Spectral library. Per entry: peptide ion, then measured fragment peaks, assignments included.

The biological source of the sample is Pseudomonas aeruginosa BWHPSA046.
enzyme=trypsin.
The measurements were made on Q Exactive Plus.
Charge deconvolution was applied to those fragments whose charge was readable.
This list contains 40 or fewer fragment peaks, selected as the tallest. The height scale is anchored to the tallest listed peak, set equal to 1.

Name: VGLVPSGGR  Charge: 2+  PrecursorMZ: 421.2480
70.066 : 0.12 P immonium
70.157 : 0.03
71.086 : 0.13
72.081 : 0.30 V immonium
84.045 : 0.02
84.081 : 0.08
85.102 : 0.08
86.097 : 0.66 L/I immonium
110.072 : 0.05
116.071 : 0.02
117.066 : 0.02
120.081 : 0.05
129.102 : 0.15 a2
136.076 : 0.03
147.113 : 0.03
149.023 : 0.11
157.097 : 0.05 b2
171.113 : 0.03 int. GL
173.092 : 0.02
173.128 : 0.02
175.119 : 0.07 y1
185.165 : 0.07
201.087 : 0.01
225.159 : 0.08
237.127 : 0.11 y5(2+)
270.181 : 0.45 b3
291.180 : 0.03
307.667 : 0.04
341.255 : 0.08 a4
369.249 : 0.02 b4
376.194 : 0.04 y4
402.991 : 0.02
403.194 : 0.02
456.221 : 0.03 y5-NH3
473.246 : 1.00 y5
572.313 : 0.10 y6
614.332 : 0.02
672.405 : 0.02
742.421 : 0.10 y8
1146.592 : 0.04
Confidence: 99%

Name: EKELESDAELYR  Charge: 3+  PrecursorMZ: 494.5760
110.072 : 0.13
127.087 : 0.13
129.103 : 0.23
136.076 : 0.64 Y immonium
143.118 : 0.46
157.134 : 0.15
171.113 : 0.28
173.129 : 0.14
175.119 : 0.45 y1
199.181 : 0.21
201.124 : 0.15
215.139 : 0.22
233.150 : 0.65
235.144 : 0.70
240.135 : 0.14 b2-H2O
246.157 : 0.14
263.139 : 1.00
338.183 : 0.43 y2
451.267 : 0.74 y3
472.289 : 0.12
482.262 : 0.19 b4-H2O
517.280 : 0.13
560.279 : 0.85
562.295 : 0.14 y4-H2O
580.310 : 0.62 y4
603.326 : 0.13
651.346 : 0.42 y5
659.347 : 0.12
662.364 : 0.22
689.320 : 0.37
702.397 : 0.12
762.388 : 0.12
766.375 : 0.16 y6
802.411 : 0.13
831.377 : 0.13 b7
874.464 : 0.13
986.561 : 0.13
1164.618 : 0.13
1217.663 : 0.32
1252.680 : 0.15
Confidence: 99%